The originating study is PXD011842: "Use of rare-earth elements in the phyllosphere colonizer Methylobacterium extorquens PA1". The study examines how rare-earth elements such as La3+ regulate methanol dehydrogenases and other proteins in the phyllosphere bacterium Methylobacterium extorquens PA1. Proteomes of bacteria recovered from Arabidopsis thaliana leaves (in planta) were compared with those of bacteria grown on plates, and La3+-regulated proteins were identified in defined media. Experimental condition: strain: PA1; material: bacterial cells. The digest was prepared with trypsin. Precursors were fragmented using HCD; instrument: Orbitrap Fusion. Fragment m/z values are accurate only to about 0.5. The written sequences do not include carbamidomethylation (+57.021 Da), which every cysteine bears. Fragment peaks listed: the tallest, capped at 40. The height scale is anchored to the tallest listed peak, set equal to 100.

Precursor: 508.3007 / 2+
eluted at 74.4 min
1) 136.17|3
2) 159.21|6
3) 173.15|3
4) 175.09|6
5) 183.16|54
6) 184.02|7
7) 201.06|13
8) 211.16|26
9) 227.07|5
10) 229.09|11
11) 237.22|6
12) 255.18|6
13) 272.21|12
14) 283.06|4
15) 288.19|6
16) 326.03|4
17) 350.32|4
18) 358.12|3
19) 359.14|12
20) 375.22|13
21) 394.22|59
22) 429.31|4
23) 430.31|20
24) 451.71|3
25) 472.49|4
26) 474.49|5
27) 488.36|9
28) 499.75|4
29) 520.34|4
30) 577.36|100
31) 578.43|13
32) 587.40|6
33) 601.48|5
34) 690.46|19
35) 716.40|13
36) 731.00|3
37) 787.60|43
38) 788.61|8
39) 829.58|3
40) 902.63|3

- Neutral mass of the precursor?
  From (m/z − 1.00728) × 2 we get 1014.587 Da.

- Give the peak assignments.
  y1+ 175.09, a2+ 201.06, b2-H2O+ 211.16, b2+ 229.09, y2+ 288.19, b3+ 326.03, y3+ 359.14, y7++ 394.22, y4+ 430.31, y8++ 451.71, y5+ 577.36, y5+ M+1 578.43, y6+ 690.46, y7+ 787.60, y7+ M+1 788.61, y8+ 902.63

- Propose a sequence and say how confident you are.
  IDPIFAALR
Estimated confidence: almost certain

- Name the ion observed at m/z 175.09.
  m/z 175.09 is labelled y1+, which refers to the last residue (R), charge 1+.

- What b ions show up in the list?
  b2 and b3.